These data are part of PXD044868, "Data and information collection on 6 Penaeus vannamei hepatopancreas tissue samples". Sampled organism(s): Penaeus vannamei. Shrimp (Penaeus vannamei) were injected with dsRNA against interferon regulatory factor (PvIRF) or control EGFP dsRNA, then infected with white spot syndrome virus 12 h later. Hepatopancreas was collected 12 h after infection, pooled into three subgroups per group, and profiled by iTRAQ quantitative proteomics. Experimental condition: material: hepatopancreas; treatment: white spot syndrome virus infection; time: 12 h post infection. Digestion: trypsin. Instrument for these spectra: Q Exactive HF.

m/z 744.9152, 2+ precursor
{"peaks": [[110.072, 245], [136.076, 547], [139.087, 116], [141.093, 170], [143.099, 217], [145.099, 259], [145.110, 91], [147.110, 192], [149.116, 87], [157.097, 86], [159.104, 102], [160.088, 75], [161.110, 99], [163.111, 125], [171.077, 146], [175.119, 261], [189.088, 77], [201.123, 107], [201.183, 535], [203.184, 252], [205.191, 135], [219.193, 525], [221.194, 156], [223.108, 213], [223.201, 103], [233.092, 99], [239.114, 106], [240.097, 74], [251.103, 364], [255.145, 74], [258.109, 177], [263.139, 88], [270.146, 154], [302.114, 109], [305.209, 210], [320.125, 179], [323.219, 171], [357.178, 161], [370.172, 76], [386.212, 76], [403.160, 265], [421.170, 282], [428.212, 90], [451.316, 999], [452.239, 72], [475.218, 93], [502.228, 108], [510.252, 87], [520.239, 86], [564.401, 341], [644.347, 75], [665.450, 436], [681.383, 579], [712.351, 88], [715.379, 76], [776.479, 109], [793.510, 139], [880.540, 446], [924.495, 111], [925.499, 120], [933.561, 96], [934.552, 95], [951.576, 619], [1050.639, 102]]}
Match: YSSTVASQTIK(+304.21) - firm, 99%
Monoisotopic mass: 1487.8138 Da
Matched intensity: 44%
Cleavages seen: 8 of 10
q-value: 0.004
Source protein: Basement membrane-specific heparan sulfate proteoglycan core protein (C7M84_024880, A0A3R7MHL2)
Taxon: Penaeus vannamei
Precursor neutral mass: 1487.816 Da
Fragment assignments: 451.316 = y1+, 564.401 = y2+, 665.450 = y3+, 793.510 = y4+, 880.540 = y5+, 951.576 = y6+, 1050.639 = y7+, 251.103 = b2+, 776.479 = y4-NH3+, 933.561 = y6-H2O+, 934.552 = y6-NH3+, 233.092 = b2-H2O+, 320.125 = b3-H2O+, 421.170 = b4-H2O+, 520.239 = b5-H2O+, 223.108 = a2+, 171.077 = internal-ST-H2O, 189.088 = internal-ST, 201.123 = internal-TV, 136.076 = immonium Y